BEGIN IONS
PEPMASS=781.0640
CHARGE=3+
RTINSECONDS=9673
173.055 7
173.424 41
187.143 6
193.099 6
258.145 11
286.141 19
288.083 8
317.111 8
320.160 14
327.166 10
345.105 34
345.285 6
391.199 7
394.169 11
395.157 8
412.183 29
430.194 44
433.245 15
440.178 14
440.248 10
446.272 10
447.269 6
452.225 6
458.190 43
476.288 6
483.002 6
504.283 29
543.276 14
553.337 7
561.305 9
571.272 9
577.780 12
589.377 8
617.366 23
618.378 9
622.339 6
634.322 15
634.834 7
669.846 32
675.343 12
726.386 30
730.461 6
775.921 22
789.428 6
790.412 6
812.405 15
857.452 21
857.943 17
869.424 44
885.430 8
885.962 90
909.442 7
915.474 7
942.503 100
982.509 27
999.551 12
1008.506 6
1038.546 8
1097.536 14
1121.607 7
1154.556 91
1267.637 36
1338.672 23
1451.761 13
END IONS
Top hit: N(deam)GDGIIGYVLAIGDIGHNDSIAR - confident, 98%
Share of listed intensity explained: 71%; Source protein: Substrate-binding domain-containing protein (WMQ36_30060, A0ABV1DFR0); Precursor neutral mass: 2340.170 Da; Order not shown by the fragments: N1-G2, S20-R23
Annotated peaks: 446.272 = y4, 561.305 = y5, 675.343 = y6, 812.405 = y7, 869.424 = y8, 982.509 = y9, 1097.536 = y10, 1154.556 = y11, 577.780 = y11++, 1267.637 = y12, 634.322 = y12++, 1338.672 = y13, 669.846 = y13++, 1451.761 = y14, 726.386 = y14++, 775.921 = y15++, 857.452 = y16++, 885.962 = y17++, 942.503 = y18++, 173.055 = b2, 288.083 = b3, 345.105 = b4, 458.190 = b5, 571.272 = b6, 440.178 = b5-H2O, 317.111 = a4, 430.194 = a5, 543.276 = a6, 286.141 = DGI internal, 320.160 = GYV internal, 433.245 = IGYV internal

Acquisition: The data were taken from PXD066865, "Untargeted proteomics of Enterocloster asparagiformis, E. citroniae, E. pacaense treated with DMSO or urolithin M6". Sample conditions: material: cell lysate; treatment: vehicle (DMSO); time: 4 h. The protease here was trypsin. Data acquired on Orbitrap Fusion.